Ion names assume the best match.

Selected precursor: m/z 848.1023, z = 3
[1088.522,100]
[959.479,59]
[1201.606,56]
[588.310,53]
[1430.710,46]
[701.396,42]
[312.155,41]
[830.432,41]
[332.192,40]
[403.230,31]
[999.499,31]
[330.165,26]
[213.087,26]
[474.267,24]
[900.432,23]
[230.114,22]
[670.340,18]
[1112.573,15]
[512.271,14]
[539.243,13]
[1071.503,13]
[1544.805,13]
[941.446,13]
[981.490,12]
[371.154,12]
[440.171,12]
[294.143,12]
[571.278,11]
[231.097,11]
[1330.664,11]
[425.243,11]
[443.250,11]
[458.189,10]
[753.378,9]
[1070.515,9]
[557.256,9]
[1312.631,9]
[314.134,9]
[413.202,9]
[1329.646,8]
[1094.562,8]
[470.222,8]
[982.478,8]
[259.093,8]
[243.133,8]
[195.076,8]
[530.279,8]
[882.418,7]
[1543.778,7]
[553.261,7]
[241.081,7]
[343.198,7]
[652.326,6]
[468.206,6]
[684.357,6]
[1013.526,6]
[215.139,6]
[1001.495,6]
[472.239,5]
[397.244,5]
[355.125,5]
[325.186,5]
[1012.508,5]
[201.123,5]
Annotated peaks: 332.192 y3, 403.230 y4, 474.267 y5, 588.310 y6, 701.396 y7, 830.432 y8, 959.479 y9, 1088.522 y10, 1201.606 y11, 1430.710 y13, 231.097 b2, 330.165 b3, 443.250 b4, 530.279 b5, 684.357 b7, 900.432 b9, 999.499 b10, 1112.573 b11, 571.278 y6-NH3, 1070.515 y10-H2O, 1071.503 y10-NH3, 1312.631 y12-NH3, 213.087 b2-H2O, 312.155 b3-H2O, 425.243 b4-H2O, 512.271 b5-H2O, 882.418 b9-H2O, 981.490 b10-H2O, 201.123 internal TV, 215.139 internal IT, 230.114 internal TQ, 241.081 internal EE-H2O, 243.133 internal LE, 259.093 internal EE, 314.134 internal PTD, 325.186 internal ITQ-H2O, 343.198 internal ITQ, 371.154 internal GPTD, 413.202 internal PTDV, 472.239 internal TQLE
Suggested sequence: ETVLSGPTDVITQLEEELNAAGQK
Posterior probability: 0.99
Formula: C108H180N28O42 | Mass error: +1.6 ppm | Bonds covered: 17 of 23 | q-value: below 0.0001 | Observed mass: 2541.285 Da

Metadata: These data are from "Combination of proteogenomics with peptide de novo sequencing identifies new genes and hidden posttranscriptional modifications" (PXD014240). The origin of the sample is Sordaria macrospora. Sample conditions: strain: R19027 (wild type); genotype: wild type; genome: PRJNA391581; material: mycelium; time: 7 days; medium: BMM liquid medium; method: trypsin digestion, pH 8. Proteins were cut into peptides with trypsin.